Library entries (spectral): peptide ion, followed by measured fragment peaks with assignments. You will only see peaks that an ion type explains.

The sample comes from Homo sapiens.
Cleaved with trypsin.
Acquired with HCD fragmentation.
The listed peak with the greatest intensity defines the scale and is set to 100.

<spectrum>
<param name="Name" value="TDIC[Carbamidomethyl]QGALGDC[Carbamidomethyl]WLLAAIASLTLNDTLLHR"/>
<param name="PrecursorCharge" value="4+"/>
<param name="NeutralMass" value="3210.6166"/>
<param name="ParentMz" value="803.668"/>
<mzs>1377.558 1353.729 1282.702 1195.676 1191.487 1082.602 981.551 918.047 868.463 861.505 859.393 769.439 746.324 733.918 677.380 641.860 639.395 425.260 369.252 330.167 327.204 312.182 256.167 242.151 227.176 217.083 201.124 199.182 185.129 175.121 173.130 159.092 157.135 133.044 101.072</mzs>
<intensities>6 29 21 11 16 42 20 12 27 35 7 23 22 14 22 21 5 13 5 7 7 7 24 5 15 6 13 16 21 23 8 100 16 14 6</intensities>
<annotation>"b12" "y12" "y11" "y10" "b11" "y9" "y8" "y17^2+" "y7" "y16^2+" "b8" "y14^2+" "b7" "y13^2+" "y12^2+" "y11^2+" "y5" "y3" "internal LLAA" "b3" "internal AAIA" "y2" "internal LAA" "internal GAL" "internal LL" "b2" "internal SL" "internal LL-CO" "internal AL" "y1" "internal SL-CO" "imm W" "internal AL-CO" "imm C(cam)" "imm Q"</annotation>
</spectrum>
How sure: near certain, 99%

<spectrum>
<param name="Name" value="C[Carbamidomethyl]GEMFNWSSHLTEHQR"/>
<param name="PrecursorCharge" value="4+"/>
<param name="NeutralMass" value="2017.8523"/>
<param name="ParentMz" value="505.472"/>
<mzs>1094.533 783.412 771.367 762.855 739.255 697.833 689.320 670.328 640.811 632.299 625.212 569.280 547.771 501.465 501.215 495.250 478.143 460.738 451.734 440.237 347.102 312.130 303.178 262.119 225.099 220.622 218.060 190.065 187.072 175.119 159.092 133.043 120.081 110.072 104.053</mzs>
<intensities>10 46 22 19 9 39 28 74 52 12 12 20 97 17 15 8 31 39 8 23 74 13 17 10 14 9 31 9 10 20 100 28 100 43 23</intensities>
<annotation>"y9" "y6" "y12^2+" "y12-NH3^2+" "b6" "y11^2+" "y11-NH3^2+" "y5" "y10^2+" "y10-NH3^2+" "b5" "y4" "y9^2+" "parent-NH3^4+ isotope" "parent-NH3^4+" "y8-H2O^2+" "b4" "y7^2+" "y7-H2O^2+" "y3" "b3" "internal SSH" "y2" "internal FN" "internal SH" "y3^2+" "b2" "a2" "internal GE" "y1" "imm W" "a1" "imm F" "imm H" "imm M"</annotation>
</spectrum>
How sure: near certain, 99%

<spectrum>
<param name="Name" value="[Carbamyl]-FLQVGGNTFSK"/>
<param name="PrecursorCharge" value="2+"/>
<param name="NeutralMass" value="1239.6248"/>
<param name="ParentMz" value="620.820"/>
<mzs>937.471 920.446 919.465 809.415 710.346 692.336 653.326 596.307 482.260 460.235 432.224 381.213 336.156 330.140 304.165 242.150 234.145 228.134 216.134 200.139 191.082 163.087 157.097 147.113 130.086 129.102 120.081</mzs>
<intensities>19 30 12 68 100 11 16 7 14 23 8 23 6 15 52 41 26 10 6 12 92 82 6 18 6 23 42</intensities>
<annotation>"y9" "y9-NH3" "y9-H2O" "y8" "y7" "y7-H2O" "y6" "y5" "y4" "y9-H2O^2+" "b3" "y3" "internal TFS" "internal GGNT" "b2" "internal LQ" "y2" "internal QV" "y2-H2O" "internal QV-CO" "b1" "a1" "internal VG" "y1" "y1-NH3" "y1-H2O" "imm F"</annotation>
</spectrum>
How sure: near certain, 99%